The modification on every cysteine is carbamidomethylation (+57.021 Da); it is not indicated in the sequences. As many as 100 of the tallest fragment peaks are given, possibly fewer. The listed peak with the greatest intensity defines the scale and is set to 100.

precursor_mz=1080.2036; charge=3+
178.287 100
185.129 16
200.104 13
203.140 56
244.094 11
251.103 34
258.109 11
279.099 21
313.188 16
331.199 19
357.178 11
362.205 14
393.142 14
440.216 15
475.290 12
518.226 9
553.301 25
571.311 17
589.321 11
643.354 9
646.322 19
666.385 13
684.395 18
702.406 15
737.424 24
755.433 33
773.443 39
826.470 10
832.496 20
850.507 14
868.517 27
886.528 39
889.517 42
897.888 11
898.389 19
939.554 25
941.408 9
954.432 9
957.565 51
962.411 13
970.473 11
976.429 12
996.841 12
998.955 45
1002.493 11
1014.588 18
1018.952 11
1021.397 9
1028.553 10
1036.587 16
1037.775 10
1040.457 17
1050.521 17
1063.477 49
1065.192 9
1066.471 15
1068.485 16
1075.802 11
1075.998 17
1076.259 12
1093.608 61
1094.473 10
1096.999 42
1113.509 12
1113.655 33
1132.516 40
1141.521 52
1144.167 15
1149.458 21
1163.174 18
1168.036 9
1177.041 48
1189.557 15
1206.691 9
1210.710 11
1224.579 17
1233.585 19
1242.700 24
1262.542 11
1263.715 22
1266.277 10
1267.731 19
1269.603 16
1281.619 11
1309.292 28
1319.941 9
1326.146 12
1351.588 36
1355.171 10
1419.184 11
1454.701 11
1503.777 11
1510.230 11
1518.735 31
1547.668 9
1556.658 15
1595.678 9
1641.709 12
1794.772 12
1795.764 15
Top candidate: TSSLSILAIAGVEPYQEKPGEEYMNEAQLA
Confidence: very likely
Could also be: none
Modifications: none
Calculated monoisotopic mass: 3237.5751 Da
Cleavages seen: 12 of 29
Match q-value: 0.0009
Source protein: RNA polymerase-binding transcription factor DksA (dksA, P0ABS3)
Precursor neutral mass: 3237.589 Da
Cleavage: one end was not made by the enzyme
Order not shown by the fragments: T1-I6, P14-K18, P19-E26, L29-A30
Peak identities:
185.13: y2-H2O
200.10: int(AQ)
203.14: y2
244.09: int(NE)
258.11: b3-H2O
313.19: y3-H2O
331.20: y3
357.18: int(AGVE)
518.23: int(EPYQ)
571.31: b6-H2O
589.32: b6
646.32: int(PYQEK)
684.40: b7-H2O
702.41: b7
755.43: b8-H2O
773.44: b8
868.52: b9-H2O
886.53: b9
939.55: b10-H2O
957.57: b10
998.96: y17 2+
1014.59: b11
1063.48: y18 2+
1113.66: b12
1132.52: y20-H2O 2+
1141.52: y20 2+
1168.04: y21-H2O 2+
1177.04: y21 2+
1224.58: y22-H2O 2+
1233.59: y22 2+
1242.70: b13
1351.59: y12
1419.18: b26 2+
1454.70: b27 2+
1510.23: b28-NH3 2+
1518.74: b28 2+

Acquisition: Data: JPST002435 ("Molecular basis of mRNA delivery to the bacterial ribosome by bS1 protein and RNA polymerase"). Sample from Escherichia coli. Sample conditions: fraction: peptide SEC fraction 6. enzyme=trypsin. Which instrument and fragmentation? Orbitrap Fusion Lumos and HCD.